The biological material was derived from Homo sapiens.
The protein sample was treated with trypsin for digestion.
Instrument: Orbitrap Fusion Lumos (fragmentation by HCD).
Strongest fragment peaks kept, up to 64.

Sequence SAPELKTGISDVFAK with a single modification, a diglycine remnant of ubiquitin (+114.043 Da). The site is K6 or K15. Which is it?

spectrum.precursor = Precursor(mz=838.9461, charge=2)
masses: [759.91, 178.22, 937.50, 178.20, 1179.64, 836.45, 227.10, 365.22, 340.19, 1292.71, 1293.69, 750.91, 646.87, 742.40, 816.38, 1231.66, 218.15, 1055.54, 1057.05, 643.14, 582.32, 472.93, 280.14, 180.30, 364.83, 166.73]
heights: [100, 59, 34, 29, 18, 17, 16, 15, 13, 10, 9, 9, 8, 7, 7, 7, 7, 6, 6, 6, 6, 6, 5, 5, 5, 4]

K6 is the modified position, so the peptide reads SAPELK(gg)TGISDVFAK. Evidence: y3 at 365.22, y8 at 836.45 and y9 at 937.50. Fits K6. Does not fit K15.

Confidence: firm, 99%
Peak annotations:
mz,ion
218.15,y2
227.10,int PE
340.19,int PEL
365.22,y3
582.32,int PELK(gg)
646.87,y11 2+
750.91,y13-H2O 2+
759.91,y13 2+
836.45,y8
937.50,y9
1179.64,y10